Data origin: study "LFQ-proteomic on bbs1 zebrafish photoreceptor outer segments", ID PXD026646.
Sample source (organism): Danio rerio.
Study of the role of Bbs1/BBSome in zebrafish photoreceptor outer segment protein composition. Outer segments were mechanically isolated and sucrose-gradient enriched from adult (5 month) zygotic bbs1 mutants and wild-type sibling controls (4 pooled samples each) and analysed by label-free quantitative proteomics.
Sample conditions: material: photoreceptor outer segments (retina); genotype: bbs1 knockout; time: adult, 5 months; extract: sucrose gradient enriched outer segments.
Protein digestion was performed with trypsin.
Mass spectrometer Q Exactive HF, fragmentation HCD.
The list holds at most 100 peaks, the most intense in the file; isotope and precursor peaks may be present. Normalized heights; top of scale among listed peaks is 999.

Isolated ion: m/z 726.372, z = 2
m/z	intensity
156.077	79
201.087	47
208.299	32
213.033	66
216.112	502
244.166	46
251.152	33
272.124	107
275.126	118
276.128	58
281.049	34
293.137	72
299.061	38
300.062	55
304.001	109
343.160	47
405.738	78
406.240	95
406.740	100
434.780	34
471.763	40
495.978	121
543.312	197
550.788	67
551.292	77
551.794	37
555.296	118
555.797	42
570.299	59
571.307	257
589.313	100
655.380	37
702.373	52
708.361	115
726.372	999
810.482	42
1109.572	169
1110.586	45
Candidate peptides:
#1 AEAAPEEVTPNPVK - 0.90
Modified residues: none; Molecular formula: C63H102N16O23; Calculated monoisotopic mass: 1450.7304 Da; Cleavages seen: 4 of 13; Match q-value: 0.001; From protein: Uncharacterized protein lsp1a isoform X1 (lsp1a, A0A8M1RN68); Position in protein: 218-231; Species: Danio rerio; Precursor neutral mass: 1450.729 Da
Peaks accounted for: 201.087 = b2 | 272.124 = b3 | 343.160 = b4 | 555.296 = y10(2+) | 555.797 = y10(2+) iso1 | 655.380 = y6 | 726.372 = precursor(2+)